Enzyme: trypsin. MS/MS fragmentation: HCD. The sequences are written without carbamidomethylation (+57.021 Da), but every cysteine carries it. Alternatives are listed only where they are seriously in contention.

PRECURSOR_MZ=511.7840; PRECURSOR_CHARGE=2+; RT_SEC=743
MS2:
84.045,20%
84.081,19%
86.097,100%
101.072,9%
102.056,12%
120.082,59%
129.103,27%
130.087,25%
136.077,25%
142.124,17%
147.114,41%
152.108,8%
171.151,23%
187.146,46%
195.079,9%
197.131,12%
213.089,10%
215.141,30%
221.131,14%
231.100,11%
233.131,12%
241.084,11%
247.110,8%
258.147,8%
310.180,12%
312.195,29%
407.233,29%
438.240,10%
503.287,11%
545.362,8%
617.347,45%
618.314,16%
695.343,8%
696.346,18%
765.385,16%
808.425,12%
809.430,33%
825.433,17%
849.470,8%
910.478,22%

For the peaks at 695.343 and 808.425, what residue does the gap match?
Peak-to-peak difference 113.082; matches leucine or isoleucine (L/I), residue mass 113.084.

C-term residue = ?
Residue: lysine (K).

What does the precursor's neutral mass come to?
First m/z − 1.00728, then × 2: 1021.553 Da.

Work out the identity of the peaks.
- E-H2O immonium, 84.045
- K-NH3 immonium, 84.081
- L/I immonium, 86.097
- Q immonium, 101.072
- E immonium, 102.056
- y1-H2O, 129.103
- y1-NH3, 130.087
- Y immonium, 136.077
- y1, 147.114
- a2, 187.146
- b2-H2O, 197.131
- b2, 215.141
- y2-NH3, 258.147
- y3, 438.240
- y5, 695.343
- y6, 808.425

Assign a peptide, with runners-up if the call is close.
LTLEQYQK
Match confidence: 0.98
Alternative assignments: nothing close

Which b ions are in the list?
b2.

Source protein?
Argininosuccinate lyase (ARG4, P04076), residues 411 to 418.

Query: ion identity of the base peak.
m/z 86.097 is due to L/I immonium, that is, the immonium ion of leucine or isoleucine.

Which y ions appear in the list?
y1, y3, y5 and y6.